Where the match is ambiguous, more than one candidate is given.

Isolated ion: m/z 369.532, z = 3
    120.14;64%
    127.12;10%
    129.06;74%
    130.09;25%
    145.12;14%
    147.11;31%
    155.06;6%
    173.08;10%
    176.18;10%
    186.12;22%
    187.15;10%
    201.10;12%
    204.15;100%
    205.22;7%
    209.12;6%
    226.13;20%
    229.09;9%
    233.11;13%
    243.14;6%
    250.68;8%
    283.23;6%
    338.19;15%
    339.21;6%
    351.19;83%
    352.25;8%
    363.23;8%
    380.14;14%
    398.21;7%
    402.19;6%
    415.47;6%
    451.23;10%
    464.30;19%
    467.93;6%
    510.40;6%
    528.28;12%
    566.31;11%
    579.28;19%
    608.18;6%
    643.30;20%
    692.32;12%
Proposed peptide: DGNKLDLFGK 0.99
Theoretical neutral mass: 1105.5768 Da | Share of listed intensity explained: 70% | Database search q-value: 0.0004 | Order taken from the database: D1-G2, N3-K4
Assigned peaks: 120.14 is imm. F, 129.06 is y1-H2O, 145.12 is a2, 147.11 is y1, 155.06 is b2-H2O, 173.08 is b2, 176.18 is y3^2+, 186.12 is y2-H2O, 204.15 is y2, 351.19 is y3, 352.25 is y3 M+1, 398.21 is b4-NH3, 464.30 is y4, 467.93 is y8^2+, 528.28 is b5, 579.28 is y5, 643.30 is b6, 692.32 is y6

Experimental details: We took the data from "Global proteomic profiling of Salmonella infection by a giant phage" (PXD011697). Sample details: organism: Salmonella enterica serovar Typhimurium; material: cells; medium: M9CA medium with glucose. Proteolysis: trypsin. The instrument in this experiment was Orbitrap Fusion Lumos. Fragments were measured at unit resolution, so match them within 0.5 m/z.